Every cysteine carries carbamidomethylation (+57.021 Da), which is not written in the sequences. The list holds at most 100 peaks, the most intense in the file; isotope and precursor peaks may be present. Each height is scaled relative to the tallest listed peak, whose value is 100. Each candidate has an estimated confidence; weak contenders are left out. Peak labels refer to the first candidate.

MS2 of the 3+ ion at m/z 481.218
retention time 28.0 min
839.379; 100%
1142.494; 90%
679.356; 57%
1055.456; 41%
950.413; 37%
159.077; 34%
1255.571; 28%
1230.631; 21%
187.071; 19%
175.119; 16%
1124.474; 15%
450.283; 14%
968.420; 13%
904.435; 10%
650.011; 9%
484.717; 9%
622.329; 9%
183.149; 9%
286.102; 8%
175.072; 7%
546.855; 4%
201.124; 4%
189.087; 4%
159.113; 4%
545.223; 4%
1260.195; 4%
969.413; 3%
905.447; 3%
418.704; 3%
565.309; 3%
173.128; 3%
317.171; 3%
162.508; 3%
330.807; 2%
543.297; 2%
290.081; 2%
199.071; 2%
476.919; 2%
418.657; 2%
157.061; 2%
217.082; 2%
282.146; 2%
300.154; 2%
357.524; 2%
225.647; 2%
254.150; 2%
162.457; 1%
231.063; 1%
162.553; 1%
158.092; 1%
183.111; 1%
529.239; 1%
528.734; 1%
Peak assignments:
y1: 175.119
y3: 450.283
y3(2+): 225.647
y4: 565.309
y5: 622.329
y6: 679.356
y7: 839.379
y8: 968.420
y8(2+): 484.717
y9: 1055.456
y10: 1142.494
y11: 1255.571
b2: 187.071
b3: 300.154
y1-17: 158.092
y8-18: 950.413
y10-18: 1124.474
b3-18: 282.146
a2: 159.077
int SS-18: 157.061
int IS-28: 173.128
int SS: 175.072
int IS-18: 183.111
int SE-28: 189.087
int SE-18: 199.071
int IS: 201.124
int SE: 217.082
int EC: 290.081
Peptide candidates: {"DAISSECGGDFKR": 0.85, "DALSSECGGDFKR": 0.10}
Mass alone cannot separate the I and L versions.
Matched intensity: 83%; Cleavages seen: 10 of 12; Residues whose order the peaks leave open: D1-A2, F11-K12

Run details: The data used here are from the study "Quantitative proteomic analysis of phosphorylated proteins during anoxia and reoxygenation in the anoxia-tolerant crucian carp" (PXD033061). The sample under study is from Carassius carassius. The sample: material: brain; extract: phosphopeptides (TiO2 enrichment). Proteins were proteolysed with trypsin. Instrument of acquisition: Q Exactive.